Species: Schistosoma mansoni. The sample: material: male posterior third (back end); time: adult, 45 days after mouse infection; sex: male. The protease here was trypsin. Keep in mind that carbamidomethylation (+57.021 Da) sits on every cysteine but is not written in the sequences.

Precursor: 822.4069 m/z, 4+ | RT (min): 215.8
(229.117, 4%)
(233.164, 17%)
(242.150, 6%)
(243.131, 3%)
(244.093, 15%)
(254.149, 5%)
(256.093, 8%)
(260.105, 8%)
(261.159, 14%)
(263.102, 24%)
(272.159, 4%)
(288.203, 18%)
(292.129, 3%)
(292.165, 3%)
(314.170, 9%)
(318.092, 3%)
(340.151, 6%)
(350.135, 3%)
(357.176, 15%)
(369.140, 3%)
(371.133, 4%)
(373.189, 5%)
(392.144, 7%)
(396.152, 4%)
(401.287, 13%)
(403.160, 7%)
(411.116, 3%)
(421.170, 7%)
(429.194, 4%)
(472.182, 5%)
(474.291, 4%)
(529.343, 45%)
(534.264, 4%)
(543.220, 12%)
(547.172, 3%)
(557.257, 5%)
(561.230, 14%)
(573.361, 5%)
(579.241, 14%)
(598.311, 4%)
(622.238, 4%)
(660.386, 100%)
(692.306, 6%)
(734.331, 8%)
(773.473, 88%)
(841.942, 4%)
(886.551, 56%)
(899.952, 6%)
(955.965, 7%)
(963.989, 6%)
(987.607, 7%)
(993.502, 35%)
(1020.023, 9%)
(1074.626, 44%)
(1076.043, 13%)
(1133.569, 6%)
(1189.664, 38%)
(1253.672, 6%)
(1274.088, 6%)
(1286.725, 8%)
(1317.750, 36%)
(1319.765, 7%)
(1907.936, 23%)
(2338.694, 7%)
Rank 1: SAFDSAIAELDQLQDDSYKDSTLIMQLLR (confident)
Modified residues: none
Error: -2.7 ppm
Share of listed intensity explained: 73%
Bond coverage: 14 of 28
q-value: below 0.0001
Stretches of unproven order: S1-D4, S5-A6, I7-Q12, L13-D15, D16-Y18, L28-R29
Ions assigned:
| m/z | ion |
|---|---|
| 288.203 | y2 |
| 401.287 | y3 |
| 529.343 | y4 |
| 660.386 | y5 |
| 773.473 | y6 |
| 886.551 | y7 |
| 987.607 | y8 |
| 1074.626 | y9 |
| 1189.664 | y10 |
| 1317.750 | y11 |
| 841.942 | y14^2 |
| 1020.023 | y17^2 |
| 421.170 | b4 |
| 579.241 | b6 |
| 1907.936 | y16-18 |
| 403.160 | b4-18 |
| 561.230 | b6-18 |
| 229.117 | internal LD |
| 242.150 | internal QL |
| 243.131 | internal EL |
| 244.093 | internal DQ |
| 254.149 | internal SAI-18 |
| 260.105 | internal MQ |
| 263.102 | internal FD |
| 272.159 | internal SAI |
| 292.165 | internal YK |
| 314.170 | internal IAE |
| 318.092 | internal DDS |
| 350.135 | internal FDS |
| 357.176 | internal LDQ |
| 373.189 | internal IMQ |
| 429.194 | internal AELD |